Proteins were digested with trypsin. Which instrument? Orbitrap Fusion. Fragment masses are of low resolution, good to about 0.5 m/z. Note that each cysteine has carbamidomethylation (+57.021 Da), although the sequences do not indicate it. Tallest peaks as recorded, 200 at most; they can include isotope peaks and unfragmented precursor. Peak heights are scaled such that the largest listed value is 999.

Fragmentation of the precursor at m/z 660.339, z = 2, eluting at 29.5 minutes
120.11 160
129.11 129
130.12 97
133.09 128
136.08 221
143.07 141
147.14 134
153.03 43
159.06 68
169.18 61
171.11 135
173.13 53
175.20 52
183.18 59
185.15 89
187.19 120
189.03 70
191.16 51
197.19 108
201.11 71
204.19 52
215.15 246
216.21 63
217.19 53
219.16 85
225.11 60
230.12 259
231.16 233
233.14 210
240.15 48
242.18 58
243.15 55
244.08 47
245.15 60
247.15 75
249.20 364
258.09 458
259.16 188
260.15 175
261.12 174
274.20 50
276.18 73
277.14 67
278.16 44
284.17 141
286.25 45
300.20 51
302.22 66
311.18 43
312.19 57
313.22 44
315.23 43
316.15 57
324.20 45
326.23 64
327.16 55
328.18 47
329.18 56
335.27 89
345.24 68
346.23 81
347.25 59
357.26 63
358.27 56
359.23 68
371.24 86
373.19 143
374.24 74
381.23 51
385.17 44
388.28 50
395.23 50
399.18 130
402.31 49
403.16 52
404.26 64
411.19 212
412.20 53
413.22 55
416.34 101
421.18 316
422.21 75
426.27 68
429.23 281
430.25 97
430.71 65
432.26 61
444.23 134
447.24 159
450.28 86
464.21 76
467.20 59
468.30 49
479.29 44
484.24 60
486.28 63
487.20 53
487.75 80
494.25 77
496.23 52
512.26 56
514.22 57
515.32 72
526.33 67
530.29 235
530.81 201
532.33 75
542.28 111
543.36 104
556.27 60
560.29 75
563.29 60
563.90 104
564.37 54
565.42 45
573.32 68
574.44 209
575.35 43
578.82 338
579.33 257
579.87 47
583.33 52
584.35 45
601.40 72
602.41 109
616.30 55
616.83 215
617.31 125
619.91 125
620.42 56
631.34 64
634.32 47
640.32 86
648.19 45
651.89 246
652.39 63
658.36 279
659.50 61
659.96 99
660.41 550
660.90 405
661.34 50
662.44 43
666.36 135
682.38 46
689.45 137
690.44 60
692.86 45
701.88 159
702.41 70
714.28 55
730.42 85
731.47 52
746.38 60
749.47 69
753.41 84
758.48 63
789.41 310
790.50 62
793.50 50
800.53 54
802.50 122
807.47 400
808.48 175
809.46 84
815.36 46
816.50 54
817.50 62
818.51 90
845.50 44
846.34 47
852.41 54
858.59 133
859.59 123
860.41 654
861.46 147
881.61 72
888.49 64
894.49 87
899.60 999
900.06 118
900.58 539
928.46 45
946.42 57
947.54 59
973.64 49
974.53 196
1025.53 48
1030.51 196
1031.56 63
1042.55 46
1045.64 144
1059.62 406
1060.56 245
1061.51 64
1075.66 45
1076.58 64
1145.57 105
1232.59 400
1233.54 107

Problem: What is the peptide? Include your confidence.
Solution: YPCPIDSLNLK [confident, 99%]

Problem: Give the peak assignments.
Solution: 899.60 y8+ | 1059.62 y9+ | 578.82 y10++ | 421.18 b3+ | 530.29 y9++ | 233.14 a2+ | 574.44 y5+ | 689.45 y6+ | 147.14 y1+ | 129.11 y1-H2O+ | 802.50 y7+ | 450.28 y8++ | 422.21 b3+ isotope | 881.61 y8-H2O+ | 631.34 b5+ | 690.44 y6+ isotope | 746.38 b6+ | 946.42 b8+ | 403.16 b3-H2O+ | 815.36 b7-H2O+ | 928.46 b8-H2O+ | 575.35 y5+ isotope

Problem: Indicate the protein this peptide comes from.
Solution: N-acylneuraminate-9-phosphate synthase (Nmar_0131, A9A1R0), residues 187 to 197.

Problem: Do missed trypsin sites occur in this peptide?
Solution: None were missed.

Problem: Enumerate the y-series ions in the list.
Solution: y1, y5, y6, y7, y8, y9 and y10.

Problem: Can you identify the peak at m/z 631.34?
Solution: At m/z 631.34 the ion is b5+, which denotes the first 5 residues (YPCPI), charge 1+.